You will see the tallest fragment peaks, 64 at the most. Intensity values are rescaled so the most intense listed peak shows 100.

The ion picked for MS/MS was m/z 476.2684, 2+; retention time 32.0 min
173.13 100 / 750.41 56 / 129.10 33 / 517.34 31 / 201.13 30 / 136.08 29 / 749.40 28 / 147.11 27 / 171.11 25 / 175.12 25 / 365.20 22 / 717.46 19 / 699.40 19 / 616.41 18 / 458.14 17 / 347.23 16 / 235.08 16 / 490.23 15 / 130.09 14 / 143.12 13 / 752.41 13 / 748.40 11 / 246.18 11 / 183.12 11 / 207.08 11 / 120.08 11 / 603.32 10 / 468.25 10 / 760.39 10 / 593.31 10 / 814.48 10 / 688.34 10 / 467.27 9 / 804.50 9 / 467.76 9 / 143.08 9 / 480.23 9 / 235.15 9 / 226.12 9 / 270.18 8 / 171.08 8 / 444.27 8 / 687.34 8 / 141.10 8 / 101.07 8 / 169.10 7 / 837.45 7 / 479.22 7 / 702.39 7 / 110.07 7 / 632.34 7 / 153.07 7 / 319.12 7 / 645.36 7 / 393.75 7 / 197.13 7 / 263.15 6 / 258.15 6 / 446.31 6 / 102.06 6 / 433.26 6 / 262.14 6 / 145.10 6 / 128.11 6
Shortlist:
1) M(+15.99)STVAVTVK, probability 0.99
Chemical formula: C40H74N10O14S
Theoretical neutral mass: 950.5107 Da
Intensity explained: 28%
Identified fragments: 129.10 [y(1)-H2O+], 130.09 [y(1)-NH3+], 147.11 [y(1)+], 171.08 [b(2)-CH4SO+], 207.08 [a(2)+], 235.08 [b(2)+], 246.18 [y(2)+], 270.18 [internal VAV], 347.23 [y(3)+], 393.75 [y(8)-H2O++], 444.27 [p-CH4SO++], 467.76 [p-NH3++], 517.34 [y(5)+], 616.41 [y(6)+], 688.34 [b(7)-H2O+], 717.46 [y(7)+], 804.50 [y(8)+]

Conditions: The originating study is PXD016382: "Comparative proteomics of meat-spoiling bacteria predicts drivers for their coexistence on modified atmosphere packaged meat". Recorded for this sample: material: bacterial cells; medium: meat simulation medium; time: exponential growth phase. Digestion protease: trypsin. How were the spectra acquired? On Q Exactive HF-X, using HCD.